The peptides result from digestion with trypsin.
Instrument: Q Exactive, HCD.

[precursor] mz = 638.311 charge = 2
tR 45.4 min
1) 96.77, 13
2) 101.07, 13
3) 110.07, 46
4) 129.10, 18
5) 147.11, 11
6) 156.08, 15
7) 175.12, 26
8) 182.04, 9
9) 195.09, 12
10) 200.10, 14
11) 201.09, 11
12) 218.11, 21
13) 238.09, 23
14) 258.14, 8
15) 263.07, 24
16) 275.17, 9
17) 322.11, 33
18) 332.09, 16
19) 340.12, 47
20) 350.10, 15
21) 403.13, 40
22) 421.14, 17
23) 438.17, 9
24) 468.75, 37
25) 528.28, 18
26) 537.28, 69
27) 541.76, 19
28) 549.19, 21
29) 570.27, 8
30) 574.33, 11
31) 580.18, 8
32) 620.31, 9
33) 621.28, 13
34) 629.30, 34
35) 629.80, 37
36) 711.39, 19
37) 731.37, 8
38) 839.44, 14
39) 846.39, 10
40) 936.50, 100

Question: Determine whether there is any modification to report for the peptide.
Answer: No.

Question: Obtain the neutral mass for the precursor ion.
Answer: 1274.607 Da, where the mass equals 2 times (m/z − 1.00728).

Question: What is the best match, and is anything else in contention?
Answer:
1. SDHPQHQVATR (prob. 99%)

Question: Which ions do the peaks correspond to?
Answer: 101.07: Q immonium, 110.07: H immonium, 175.12: y(1)+, 322.11: b(3)-H2O+, 340.12: b(3)+, 468.75: y(8)++, 528.28: y(9)-H2O++, 537.28: y(9)++, 574.33: y(5)+, 629.30: prec-H2O++, 629.80: prec-NH3++, 711.39: y(6)+, 839.44: y(7)+, 936.50: y(8)+